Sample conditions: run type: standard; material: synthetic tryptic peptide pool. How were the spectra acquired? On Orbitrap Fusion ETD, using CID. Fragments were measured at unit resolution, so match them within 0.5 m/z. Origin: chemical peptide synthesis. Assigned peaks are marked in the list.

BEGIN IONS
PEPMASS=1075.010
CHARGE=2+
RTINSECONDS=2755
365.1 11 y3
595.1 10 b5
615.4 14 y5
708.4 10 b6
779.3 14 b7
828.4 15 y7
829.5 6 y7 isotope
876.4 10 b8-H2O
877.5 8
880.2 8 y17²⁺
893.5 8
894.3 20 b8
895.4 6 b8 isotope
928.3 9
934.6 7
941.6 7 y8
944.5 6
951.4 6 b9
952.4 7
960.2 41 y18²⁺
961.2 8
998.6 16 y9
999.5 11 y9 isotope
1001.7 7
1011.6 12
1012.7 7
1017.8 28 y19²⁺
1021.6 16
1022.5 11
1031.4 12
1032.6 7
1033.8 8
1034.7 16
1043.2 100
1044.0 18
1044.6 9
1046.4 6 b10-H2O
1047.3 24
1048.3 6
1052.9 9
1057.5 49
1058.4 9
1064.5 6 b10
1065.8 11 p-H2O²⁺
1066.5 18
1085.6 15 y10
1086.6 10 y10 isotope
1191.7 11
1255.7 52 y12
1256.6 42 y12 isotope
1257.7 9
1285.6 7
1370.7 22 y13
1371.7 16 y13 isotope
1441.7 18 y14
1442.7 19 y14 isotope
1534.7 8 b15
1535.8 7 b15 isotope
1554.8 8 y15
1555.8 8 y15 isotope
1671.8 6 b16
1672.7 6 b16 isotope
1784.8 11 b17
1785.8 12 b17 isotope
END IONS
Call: DDC[Carbamidomethyl]GFLADGLSGLNVHIAM[Oxidation]K
Confidence in the match: 0.99
Competing matches: n/a
Modifications: carbamidomethylation on C3 and oxidation on M19
Chemical formula: C91H145N25O31S2
Monoisotopic mass: 2147.9980 Da
Explained intensity: 55%
Backbone bonds with an ion: 15 of 19
Specificity: one end was not made by the enzyme
Stretches of unproven order: G4-F5, N14-V15, A18-K20